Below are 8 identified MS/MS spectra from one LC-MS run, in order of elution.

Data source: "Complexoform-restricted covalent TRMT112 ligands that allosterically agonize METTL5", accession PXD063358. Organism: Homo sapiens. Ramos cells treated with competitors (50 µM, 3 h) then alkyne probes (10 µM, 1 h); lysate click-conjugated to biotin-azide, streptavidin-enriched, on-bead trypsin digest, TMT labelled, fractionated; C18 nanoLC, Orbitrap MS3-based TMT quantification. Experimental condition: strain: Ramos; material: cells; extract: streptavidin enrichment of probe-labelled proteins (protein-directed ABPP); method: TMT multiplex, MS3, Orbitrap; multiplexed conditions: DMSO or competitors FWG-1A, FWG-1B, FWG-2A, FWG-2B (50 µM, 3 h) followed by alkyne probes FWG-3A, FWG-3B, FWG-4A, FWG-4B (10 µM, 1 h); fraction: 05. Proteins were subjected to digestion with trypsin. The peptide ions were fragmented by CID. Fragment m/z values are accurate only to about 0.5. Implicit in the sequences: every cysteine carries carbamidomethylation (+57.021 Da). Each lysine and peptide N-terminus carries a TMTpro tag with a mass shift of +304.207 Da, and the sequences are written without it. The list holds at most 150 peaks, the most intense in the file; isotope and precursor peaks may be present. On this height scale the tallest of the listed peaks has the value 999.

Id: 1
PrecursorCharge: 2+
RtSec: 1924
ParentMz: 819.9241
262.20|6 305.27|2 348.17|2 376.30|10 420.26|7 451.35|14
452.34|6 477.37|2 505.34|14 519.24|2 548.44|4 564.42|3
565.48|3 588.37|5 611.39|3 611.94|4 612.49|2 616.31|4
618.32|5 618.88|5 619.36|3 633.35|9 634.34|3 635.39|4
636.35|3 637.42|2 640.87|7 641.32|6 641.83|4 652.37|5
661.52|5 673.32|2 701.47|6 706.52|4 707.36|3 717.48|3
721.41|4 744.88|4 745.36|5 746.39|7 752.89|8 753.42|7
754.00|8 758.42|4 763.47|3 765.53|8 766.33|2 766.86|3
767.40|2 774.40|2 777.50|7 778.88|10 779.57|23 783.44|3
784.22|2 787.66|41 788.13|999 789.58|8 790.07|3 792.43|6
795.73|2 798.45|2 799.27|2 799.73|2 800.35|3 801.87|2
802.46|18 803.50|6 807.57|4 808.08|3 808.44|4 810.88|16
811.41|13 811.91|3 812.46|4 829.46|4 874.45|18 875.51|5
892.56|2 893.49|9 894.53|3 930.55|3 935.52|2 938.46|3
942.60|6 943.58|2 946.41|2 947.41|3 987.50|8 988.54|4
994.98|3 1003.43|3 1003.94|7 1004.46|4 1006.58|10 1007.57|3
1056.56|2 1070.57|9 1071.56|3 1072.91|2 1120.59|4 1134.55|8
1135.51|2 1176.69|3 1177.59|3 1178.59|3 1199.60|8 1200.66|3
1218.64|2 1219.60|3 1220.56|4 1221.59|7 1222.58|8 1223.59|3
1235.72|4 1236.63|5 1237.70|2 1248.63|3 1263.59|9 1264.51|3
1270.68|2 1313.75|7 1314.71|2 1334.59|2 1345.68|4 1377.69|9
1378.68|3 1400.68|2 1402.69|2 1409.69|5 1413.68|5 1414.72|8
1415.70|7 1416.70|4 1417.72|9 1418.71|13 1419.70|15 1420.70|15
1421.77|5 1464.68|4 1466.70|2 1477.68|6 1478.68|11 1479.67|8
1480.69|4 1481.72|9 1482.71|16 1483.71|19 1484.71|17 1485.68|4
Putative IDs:
* AEM(ox)LGAINQESR (fairly confident)
Error: -1.9 ppm; Measured neutral mass: 1637.834 Da
Identified fragments: none made

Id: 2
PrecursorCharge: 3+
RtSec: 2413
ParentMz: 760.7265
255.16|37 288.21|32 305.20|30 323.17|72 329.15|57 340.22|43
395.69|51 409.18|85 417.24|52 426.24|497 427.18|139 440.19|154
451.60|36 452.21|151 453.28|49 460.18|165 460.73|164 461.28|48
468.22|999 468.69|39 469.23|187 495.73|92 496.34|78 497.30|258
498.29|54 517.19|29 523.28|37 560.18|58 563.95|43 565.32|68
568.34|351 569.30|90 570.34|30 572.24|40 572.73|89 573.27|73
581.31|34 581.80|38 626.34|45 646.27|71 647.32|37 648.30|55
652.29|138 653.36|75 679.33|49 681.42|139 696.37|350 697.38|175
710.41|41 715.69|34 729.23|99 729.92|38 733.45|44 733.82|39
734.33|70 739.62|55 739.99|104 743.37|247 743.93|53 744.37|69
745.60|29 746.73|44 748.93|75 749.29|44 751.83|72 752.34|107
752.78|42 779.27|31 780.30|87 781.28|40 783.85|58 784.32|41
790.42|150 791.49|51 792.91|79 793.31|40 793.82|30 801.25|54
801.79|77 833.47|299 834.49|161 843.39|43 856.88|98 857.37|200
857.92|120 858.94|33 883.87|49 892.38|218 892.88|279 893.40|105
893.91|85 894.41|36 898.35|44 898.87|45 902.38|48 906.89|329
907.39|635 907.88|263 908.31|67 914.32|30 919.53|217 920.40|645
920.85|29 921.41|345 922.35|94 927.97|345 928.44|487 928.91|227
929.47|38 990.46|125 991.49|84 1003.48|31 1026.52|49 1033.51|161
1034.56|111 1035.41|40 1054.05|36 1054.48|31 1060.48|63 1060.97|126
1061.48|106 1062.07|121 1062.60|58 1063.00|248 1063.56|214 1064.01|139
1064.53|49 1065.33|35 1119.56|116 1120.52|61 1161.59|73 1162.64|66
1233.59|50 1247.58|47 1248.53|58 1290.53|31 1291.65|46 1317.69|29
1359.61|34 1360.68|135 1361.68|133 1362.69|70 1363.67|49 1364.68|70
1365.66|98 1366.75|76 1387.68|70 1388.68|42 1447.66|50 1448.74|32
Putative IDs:
* YPPQEAEQLSHQAAPGPR (confident)
Error: -1.9 ppm; Measured neutral mass: 2279.158 Da
Identified fragments:
y3 329.15
y4 426.24
y5 497.30
y6 568.34
y7 696.37
y8 833.47
y9 920.40
y9++ 460.73
y10 1033.51
y11 1161.59
y11++ 581.31
y17++ 907.39
b1 468.22
b2 565.32
b4 790.42
b5 919.53
b6 990.46
b7 1119.56
b8 1247.58
b9 1360.68
b10 1447.66
b11++ 792.91
b12++ 857.37
b13++ 892.88
b14++ 928.44
y2-NH3 255.16
y4-NH3 409.18
y7-NH3 679.33
a1 440.19
y4 iso1 427.18
y5 iso1 498.29
y6 iso1 569.30
y7 iso1 697.38
b4 iso1 791.49
y8 iso1 834.49
b6 iso1 991.49
y10 iso1 1034.56
b7 iso1 1120.52
y11 iso1 1162.64
b10 iso1 1448.74

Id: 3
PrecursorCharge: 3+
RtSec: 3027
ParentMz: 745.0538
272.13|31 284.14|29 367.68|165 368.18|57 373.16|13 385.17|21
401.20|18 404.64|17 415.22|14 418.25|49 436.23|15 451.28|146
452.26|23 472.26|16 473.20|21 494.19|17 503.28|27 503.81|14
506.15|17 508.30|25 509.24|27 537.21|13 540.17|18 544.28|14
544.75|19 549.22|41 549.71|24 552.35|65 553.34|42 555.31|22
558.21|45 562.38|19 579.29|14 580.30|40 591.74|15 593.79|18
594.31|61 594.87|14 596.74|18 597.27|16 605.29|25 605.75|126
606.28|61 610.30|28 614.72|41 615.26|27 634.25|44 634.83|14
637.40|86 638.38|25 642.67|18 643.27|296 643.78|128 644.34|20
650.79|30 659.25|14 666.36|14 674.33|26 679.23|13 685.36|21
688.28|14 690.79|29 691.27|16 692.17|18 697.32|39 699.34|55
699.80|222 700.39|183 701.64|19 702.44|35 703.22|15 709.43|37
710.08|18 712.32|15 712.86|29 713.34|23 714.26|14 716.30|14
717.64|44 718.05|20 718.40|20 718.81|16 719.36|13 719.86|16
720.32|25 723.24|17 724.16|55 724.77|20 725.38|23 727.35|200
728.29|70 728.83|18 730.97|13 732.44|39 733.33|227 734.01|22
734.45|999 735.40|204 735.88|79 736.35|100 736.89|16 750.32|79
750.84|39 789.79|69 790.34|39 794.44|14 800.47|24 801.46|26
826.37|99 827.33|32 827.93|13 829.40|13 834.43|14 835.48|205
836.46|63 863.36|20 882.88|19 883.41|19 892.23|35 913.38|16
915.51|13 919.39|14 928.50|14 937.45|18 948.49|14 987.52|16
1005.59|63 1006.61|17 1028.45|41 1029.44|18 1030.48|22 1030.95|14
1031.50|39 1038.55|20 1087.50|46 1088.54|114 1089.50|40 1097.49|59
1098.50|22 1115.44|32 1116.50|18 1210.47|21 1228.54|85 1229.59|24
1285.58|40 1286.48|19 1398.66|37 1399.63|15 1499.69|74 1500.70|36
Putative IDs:
* GM(ox)TSESDSIGLTPGEK (confident)
Error: -2.0 ppm; Measured neutral mass: 2232.140 Da
Identified fragments:
y1 451.28
y2 580.30
y3 637.40
y4 734.45
y4++ 367.68
y5 835.48
y7 1005.59
b2 509.24
b3 610.30
b4 697.32
b5 826.37
b7 1028.45
b8 1115.44
b8++ 558.21
b9 1228.54
b10 1285.58
b10++ 643.27
b11 1398.66
b11++ 699.80
b12 1499.69
b12++ 750.32
b8-H2O 1097.49
b9-H2O++ 605.75
y1 iso1 452.26
y3 iso1 638.38
y4 iso1 735.40
b5 iso1 827.33
y5 iso1 836.46
y7 iso1 1006.61
b7 iso1 1029.44
b8-H2O iso1 1098.50
b8 iso1 1116.50
b9 iso1 1229.59
b10 iso1 1286.48
b11 iso1 1399.63
b12 iso1 1500.70

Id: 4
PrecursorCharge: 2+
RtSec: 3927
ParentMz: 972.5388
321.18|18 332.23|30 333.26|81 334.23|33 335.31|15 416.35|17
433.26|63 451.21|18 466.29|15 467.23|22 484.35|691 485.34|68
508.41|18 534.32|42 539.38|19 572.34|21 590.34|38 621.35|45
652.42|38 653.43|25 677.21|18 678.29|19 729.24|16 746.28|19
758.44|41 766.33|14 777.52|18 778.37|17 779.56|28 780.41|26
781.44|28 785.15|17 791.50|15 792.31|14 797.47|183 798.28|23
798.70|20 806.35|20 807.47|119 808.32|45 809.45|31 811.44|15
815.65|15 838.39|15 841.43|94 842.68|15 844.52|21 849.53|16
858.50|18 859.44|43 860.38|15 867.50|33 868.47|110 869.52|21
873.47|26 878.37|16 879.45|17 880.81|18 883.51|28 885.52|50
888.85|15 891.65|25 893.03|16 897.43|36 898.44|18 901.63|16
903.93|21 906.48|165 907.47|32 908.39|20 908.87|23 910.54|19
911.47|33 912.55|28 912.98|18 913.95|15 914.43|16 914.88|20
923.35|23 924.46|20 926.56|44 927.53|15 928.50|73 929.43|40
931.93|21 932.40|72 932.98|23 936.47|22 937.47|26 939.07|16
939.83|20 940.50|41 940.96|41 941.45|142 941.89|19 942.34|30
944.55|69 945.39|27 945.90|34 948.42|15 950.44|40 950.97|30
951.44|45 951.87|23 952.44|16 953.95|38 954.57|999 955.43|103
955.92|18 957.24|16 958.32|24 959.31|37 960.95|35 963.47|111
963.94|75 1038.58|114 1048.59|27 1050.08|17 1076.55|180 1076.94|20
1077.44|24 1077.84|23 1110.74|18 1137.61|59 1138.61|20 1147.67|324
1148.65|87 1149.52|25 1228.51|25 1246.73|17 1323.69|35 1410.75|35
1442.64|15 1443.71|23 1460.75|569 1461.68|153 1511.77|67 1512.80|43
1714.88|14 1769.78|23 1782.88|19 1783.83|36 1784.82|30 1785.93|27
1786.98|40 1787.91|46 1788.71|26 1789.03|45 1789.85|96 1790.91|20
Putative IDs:
* QTSGEVGLAPTDPVLR (confident)
Error: -0.9 ppm; Measured neutral mass: 1943.063 Da
Identified fragments:
y4 484.35
y7 797.47
y8 868.47
y10 1038.58
y11 1137.61
y13 1323.69
y14 1410.75
y15 1511.77
b1 433.26
b2 534.32
b3 621.35
b5 807.47
b6 906.48
b7 963.47
b8 1076.55
b9 1147.67
b12 1460.75
b12-NH3 1443.71
a8 1048.59
y4 iso1 485.34
y7 iso1 798.28
b5 iso1 808.32
y8 iso1 869.52
b6 iso1 907.47
y11 iso1 1138.61
b9 iso1 1148.65
b12 iso1 1461.68
y15 iso1 1512.80

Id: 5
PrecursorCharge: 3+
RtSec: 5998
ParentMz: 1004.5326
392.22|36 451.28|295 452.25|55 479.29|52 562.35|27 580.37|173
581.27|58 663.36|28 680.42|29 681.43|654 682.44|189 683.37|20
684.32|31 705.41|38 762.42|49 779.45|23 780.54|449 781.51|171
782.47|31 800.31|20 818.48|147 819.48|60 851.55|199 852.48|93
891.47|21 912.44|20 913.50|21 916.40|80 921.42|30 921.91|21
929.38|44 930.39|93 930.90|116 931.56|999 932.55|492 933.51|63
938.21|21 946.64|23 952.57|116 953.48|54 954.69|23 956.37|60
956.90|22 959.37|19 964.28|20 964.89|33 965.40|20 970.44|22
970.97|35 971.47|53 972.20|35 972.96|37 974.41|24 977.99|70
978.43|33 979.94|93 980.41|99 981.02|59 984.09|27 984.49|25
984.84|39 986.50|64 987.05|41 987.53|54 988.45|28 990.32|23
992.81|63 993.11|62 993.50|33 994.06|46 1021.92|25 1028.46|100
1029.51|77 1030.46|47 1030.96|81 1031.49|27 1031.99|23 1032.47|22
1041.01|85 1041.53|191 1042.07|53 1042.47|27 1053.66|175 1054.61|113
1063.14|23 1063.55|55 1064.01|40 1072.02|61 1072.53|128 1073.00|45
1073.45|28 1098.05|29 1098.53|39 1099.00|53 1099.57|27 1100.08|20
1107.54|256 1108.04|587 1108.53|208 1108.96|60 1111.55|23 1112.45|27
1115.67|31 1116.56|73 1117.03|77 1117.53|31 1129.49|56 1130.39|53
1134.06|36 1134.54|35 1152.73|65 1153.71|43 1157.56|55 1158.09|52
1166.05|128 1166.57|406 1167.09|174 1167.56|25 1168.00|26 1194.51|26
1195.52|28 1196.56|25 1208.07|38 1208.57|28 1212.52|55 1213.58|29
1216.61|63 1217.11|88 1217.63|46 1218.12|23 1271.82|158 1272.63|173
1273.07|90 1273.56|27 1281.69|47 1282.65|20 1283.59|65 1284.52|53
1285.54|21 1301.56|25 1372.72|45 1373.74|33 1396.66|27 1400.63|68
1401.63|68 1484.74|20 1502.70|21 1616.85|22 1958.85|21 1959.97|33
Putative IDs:
* SSPELLPSGVTDENEVTTAVTEK (confident)
Error: -2.8 ppm; Measured neutral mass: 3010.576 Da
Identified fragments:
y2 580.37
y3 681.43
y4 780.54
y5 851.55
y6 952.57
y7 1053.66
y8 1152.73
y17++ 1041.53
b1 392.22
b2 479.29
b4 705.41
b5 818.48
b6 931.56
b8 1115.67
b10 1271.82
b11 1372.72
b13 1616.85
b15++ 930.90
b16++ 980.41
b17++ 1030.96
b20++ 1166.57
b21++ 1217.11
y2-H2O 562.35
b19-H2O++ 1108.04
y1 or a2 451.28
b18-H2O++ or b18-NH3++ 1072.53
b22-H2O++ or b22-NH3++ 1272.63
y2 iso1 581.27
y3 iso1 682.44
y4 iso1 781.51
b5 iso1 819.48
y5 iso1 852.48
b6 iso1 932.55
y6 iso1 953.48
y7 iso1 1054.61
y8 iso1 1153.71
b11 iso1 1373.74

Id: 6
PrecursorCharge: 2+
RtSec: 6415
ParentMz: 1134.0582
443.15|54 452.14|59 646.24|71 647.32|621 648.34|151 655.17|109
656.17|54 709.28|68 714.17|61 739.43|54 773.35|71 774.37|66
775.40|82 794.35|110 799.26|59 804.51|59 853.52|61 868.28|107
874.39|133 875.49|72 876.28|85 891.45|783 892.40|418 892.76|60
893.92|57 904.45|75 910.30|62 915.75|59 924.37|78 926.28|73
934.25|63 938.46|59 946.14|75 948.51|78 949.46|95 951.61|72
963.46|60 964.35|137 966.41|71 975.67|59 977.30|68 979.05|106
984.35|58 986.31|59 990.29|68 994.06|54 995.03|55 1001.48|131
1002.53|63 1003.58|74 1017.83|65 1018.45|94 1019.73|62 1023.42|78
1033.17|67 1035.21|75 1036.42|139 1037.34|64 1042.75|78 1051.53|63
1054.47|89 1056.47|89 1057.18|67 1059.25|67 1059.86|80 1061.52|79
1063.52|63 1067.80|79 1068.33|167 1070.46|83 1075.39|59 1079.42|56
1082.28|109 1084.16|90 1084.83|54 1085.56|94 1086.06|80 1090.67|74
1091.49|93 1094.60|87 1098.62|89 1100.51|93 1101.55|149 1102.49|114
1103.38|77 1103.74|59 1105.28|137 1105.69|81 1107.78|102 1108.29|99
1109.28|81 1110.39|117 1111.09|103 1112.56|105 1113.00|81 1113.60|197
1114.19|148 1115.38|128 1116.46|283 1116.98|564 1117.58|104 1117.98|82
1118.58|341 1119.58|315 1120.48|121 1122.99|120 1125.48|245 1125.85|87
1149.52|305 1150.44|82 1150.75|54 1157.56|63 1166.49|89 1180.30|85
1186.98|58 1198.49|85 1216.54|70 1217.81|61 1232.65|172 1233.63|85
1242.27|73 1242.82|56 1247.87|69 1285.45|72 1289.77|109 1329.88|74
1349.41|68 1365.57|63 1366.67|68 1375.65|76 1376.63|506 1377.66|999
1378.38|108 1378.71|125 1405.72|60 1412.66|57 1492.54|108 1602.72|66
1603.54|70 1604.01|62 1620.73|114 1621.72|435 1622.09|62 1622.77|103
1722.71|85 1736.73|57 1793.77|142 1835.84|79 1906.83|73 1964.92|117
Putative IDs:
* GLGDEDGSNPFTQVLEER (confident)
Error: -0.9 ppm; Measured neutral mass: 2266.102 Da
Identified fragments:
y6 773.35
y7 874.39
y9 1118.58
y10 1232.65
y12 1376.63
y14 1620.73
b4 647.32
b6 891.45
b7 948.51
b9 1149.52
y8-H2O 1003.58
y9-NH3 1101.55
y14-H2O 1602.72
b11-H2O 1375.65
b4 iso1 648.34
y7 iso1 875.49
b6 iso1 892.40
y9-NH3 iso1 1102.49
b9 iso1 1150.44
y10 iso1 1233.63
y14-H2O iso1 1603.54

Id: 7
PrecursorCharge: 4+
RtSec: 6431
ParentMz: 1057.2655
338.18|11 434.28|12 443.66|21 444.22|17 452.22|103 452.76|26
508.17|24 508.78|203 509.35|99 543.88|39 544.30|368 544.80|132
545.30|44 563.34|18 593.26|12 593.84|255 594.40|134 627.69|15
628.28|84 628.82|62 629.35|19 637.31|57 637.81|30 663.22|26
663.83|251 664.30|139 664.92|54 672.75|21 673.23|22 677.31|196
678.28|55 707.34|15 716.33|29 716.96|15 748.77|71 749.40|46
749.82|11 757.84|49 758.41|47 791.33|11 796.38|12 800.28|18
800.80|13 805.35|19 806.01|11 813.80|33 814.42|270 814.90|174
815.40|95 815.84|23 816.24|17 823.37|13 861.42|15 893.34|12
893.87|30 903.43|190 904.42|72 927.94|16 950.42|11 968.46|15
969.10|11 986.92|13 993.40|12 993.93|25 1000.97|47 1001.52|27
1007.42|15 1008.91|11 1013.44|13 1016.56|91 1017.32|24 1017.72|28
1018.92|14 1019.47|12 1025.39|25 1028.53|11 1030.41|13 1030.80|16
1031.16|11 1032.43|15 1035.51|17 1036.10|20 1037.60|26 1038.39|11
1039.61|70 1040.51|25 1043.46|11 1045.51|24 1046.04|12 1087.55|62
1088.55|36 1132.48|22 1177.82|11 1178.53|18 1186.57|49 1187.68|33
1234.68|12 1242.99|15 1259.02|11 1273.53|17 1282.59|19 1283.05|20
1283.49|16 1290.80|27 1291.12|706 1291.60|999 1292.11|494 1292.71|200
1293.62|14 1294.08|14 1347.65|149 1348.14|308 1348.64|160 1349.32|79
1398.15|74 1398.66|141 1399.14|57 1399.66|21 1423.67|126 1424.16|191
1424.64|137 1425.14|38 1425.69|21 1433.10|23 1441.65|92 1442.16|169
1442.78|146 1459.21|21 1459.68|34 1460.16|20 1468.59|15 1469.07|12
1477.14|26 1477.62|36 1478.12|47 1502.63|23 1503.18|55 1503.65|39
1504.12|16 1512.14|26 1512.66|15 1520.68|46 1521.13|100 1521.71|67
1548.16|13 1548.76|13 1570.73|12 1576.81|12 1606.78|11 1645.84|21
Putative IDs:
* EENPEIAVSASTIPEQIQSLSVHDSQGPPNANEDYR (fairly confident)
Error: -1.0 ppm; Measured neutral mass: 4225.033 Da
Identified fragments:
y10 1132.48
y23++ 1291.12
y25++ 1398.66
y26++ 1442.16
y27++ 1477.14
y28++ 1521.13
b3 677.31
b5 903.43
b5++ 452.22
b6 1016.56
b6++ 508.78
b7 1087.55
b7++ 544.30
b8 1186.57
b8++ 593.84
b13 1645.84
y6-H2O 749.40
y12 or y24++ 1347.65
b5 iso1 904.42
b7 iso1 1088.55
b8 iso1 1187.68

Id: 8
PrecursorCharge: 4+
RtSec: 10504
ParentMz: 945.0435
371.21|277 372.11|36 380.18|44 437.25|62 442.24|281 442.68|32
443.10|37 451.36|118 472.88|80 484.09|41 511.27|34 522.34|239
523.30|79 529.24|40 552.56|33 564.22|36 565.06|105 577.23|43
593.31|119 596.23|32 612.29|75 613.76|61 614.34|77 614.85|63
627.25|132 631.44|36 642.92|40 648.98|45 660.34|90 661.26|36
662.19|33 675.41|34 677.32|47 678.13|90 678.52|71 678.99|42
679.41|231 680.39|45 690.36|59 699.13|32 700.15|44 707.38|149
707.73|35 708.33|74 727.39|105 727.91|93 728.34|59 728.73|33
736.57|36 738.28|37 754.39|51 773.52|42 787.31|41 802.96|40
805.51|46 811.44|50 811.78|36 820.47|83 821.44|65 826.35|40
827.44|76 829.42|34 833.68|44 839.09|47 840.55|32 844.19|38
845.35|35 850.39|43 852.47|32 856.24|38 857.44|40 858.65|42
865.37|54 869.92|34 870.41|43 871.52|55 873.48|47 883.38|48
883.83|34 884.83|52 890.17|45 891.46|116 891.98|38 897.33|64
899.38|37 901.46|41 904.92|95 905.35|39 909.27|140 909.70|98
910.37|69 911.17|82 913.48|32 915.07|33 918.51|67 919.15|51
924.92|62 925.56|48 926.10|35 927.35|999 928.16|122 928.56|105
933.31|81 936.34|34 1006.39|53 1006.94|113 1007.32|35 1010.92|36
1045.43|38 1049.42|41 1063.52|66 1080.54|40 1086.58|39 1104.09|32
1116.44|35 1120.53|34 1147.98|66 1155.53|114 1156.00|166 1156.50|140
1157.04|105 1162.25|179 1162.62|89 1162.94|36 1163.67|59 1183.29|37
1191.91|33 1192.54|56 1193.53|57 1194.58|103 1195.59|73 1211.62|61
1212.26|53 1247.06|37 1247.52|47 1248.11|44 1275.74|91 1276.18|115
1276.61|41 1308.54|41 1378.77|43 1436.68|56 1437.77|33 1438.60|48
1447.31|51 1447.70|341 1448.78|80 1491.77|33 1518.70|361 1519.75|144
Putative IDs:
* AAAAAVGGALAVGAVPVVLSAMGFTGAGIAASSIAAK (fairly confident)
Error: -1.9 ppm; Measured neutral mass: 3776.145 Da
Identified fragments:
y1 451.36
y2 522.34
y3 593.31
y22++ 1162.25
y25++ 1276.18
b5 660.34
b8 873.48
b9++ 472.88
b11++ 565.06
y2 iso1 523.30
b5 iso1 661.26